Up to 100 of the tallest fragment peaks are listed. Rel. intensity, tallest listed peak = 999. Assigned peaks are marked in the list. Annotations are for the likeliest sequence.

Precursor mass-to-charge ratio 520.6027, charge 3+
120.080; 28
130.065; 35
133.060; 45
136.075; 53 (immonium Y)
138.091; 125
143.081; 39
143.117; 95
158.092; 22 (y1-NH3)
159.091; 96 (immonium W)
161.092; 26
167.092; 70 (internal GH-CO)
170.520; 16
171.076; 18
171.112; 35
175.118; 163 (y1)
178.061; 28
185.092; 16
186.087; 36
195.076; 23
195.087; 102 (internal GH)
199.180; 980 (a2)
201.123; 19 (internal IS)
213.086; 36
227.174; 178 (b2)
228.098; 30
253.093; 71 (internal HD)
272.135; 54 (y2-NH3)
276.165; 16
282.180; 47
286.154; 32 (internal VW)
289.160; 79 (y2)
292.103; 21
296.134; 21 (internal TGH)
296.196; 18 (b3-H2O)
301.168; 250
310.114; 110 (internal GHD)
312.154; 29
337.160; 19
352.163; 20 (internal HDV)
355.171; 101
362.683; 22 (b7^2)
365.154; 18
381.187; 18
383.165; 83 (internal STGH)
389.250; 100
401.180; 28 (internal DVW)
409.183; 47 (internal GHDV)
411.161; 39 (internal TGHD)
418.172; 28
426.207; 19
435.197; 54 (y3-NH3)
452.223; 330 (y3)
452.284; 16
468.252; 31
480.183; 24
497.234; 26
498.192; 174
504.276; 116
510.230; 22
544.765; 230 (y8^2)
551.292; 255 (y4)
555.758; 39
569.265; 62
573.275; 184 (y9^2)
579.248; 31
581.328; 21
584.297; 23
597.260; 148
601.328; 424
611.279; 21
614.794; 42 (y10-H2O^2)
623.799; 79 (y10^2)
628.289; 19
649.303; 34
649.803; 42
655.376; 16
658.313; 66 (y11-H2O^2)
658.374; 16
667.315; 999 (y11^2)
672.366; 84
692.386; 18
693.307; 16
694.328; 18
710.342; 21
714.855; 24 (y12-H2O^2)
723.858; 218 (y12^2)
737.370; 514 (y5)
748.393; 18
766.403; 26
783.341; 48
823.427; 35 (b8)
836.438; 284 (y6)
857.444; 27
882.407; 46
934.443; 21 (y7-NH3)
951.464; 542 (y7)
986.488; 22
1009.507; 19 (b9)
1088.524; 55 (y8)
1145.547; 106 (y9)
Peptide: LISTGHDVWVYNR, 0.99
Chemical formula: C71H106N20O20
Precursor mass error: -1.9 ppm
Source protein: Putative 2-hydroxy-3-oxopropionate reductase (garR, A0A060HIX3)
Organism: Nitrososphaera viennensis
Residues whose order the peaks leave open: none

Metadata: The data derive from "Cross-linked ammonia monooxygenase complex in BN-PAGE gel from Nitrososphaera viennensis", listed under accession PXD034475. The sample was obtained from Nitrososphaera viennensis EN76. Digestion was done with trypsin. Fragmentation by HCD; spectra measured on Q Exactive HF.